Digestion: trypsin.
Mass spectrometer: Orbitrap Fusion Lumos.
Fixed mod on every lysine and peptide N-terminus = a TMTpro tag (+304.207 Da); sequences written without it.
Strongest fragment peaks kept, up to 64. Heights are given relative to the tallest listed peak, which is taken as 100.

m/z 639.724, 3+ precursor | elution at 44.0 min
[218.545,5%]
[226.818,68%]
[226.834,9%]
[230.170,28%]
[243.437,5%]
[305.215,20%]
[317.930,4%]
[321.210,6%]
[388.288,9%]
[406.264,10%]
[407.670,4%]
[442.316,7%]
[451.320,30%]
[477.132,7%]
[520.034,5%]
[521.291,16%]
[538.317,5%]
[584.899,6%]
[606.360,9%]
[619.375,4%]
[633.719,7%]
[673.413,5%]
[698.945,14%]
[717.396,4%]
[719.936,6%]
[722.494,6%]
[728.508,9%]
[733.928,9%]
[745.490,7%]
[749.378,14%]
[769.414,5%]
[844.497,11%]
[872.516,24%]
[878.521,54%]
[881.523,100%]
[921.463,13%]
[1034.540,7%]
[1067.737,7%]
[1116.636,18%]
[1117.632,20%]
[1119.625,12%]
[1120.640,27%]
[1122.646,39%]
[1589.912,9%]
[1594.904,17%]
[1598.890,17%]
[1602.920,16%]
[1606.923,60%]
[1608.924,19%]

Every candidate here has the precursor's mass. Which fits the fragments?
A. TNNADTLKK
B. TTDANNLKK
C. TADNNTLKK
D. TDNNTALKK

Pick D, TDNNTALKK. Matched b and y ions per candidate: 6 for A, 6 for B, 6 for C and 11 for D.

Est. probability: 99%
Ion assignments: y1 451.320, cleaved tag 305.215, b2 521.291, b4 749.378, y7²⁺ 698.945, b6 921.463, b1 406.264, b8²⁺ 733.928, y2²⁺ 442.316, precursor-H2O³⁺ 633.719, b7 1034.540, y4 1067.737, y5²⁺ 584.899